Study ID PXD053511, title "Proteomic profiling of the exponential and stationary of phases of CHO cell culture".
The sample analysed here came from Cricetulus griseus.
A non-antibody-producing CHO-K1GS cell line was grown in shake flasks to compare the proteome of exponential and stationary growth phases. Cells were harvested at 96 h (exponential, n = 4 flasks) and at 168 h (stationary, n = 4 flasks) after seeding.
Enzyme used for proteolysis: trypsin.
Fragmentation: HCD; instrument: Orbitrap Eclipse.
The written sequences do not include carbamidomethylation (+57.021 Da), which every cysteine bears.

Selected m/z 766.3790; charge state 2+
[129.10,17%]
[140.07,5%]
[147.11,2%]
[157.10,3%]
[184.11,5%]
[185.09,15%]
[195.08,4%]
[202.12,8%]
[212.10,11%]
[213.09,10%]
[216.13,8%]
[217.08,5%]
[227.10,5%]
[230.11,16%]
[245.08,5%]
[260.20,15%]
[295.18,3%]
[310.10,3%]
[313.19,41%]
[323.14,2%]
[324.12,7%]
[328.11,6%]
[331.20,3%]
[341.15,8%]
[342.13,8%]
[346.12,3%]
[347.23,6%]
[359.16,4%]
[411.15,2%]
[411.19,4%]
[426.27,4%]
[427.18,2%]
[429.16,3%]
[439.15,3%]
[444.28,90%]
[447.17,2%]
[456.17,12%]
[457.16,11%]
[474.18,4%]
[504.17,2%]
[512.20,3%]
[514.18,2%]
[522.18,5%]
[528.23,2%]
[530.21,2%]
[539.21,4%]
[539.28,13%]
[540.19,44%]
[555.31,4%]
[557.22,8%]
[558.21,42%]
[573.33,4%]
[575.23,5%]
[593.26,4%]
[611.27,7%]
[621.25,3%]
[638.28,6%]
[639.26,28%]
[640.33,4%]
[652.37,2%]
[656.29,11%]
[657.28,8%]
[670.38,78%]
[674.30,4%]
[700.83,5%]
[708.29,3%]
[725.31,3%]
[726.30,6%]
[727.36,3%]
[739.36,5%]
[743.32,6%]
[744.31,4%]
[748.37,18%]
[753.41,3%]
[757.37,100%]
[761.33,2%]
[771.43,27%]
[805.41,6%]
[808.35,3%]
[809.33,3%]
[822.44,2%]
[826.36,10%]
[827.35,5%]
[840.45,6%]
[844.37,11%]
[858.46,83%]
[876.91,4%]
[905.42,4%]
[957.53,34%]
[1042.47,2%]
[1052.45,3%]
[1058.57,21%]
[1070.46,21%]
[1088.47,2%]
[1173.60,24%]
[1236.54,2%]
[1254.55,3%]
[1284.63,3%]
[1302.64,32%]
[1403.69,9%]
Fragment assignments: 157.10 (int. PS-CO), 185.09 (int. PS), 202.12 (a2), 212.10 (b2-H2O), 213.09 (b2-NH3), 216.13 (int. SK), 217.08 (int. DT), 227.10 (int. PE), 230.11 (b2), 245.08 (int. ED), 260.20 (y2), 295.18 (int. PSK-H2O), 313.19 (int. PSK), 328.11 (int. TED-H2O), 341.15 (b3-H2O), 342.13 (b3-NH3), 346.12 (int. TED), 347.23 (y3), 359.16 (b3), 411.19 (int. PEPS), 426.27 (y4-H2O), 444.28 (y4), 447.17 (int. TEDT), 456.17 (b4-H2O), 457.16 (b4-NH3), 474.18 (b4), 539.28 (int. PEPSK), 555.31 (y5-H2O), 557.22 (b5-H2O), 558.21 (b5-NH3), 573.33 (y5), 575.23 (b5), 652.37 (y6-H2O), 656.29 (b6-H2O), 657.28 (b6-NH3), 670.38 (y6), 674.30 (b6), 700.83 (b13(2+)), 743.32 (b7-H2O), 744.31 (b7-NH3), 753.41 (y7-H2O), 757.37 (precursor-H2O(2+)), 761.33 (b7), 771.43 (y7), 840.45 (y8-H2O), 844.37 (b8-H2O), 858.46 (y8), 957.53 (y9), 1058.57 (y10), 1070.46 (b10-H2O), 1088.47 (b10), 1173.60 (y11), 1254.55 (b12-H2O), 1284.63 (y12-H2O), 1302.64 (y12), 1403.69 (y13)
Peptide: QTEDTVSTPEPSKI (prob. 99%)
Monoisotopic mass: 1530.7413 Da
Precursor error: +1.4 ppm
Intensity explained: 77%
Bonds covered: 13 of 13
Observed mass: 1530.743 Da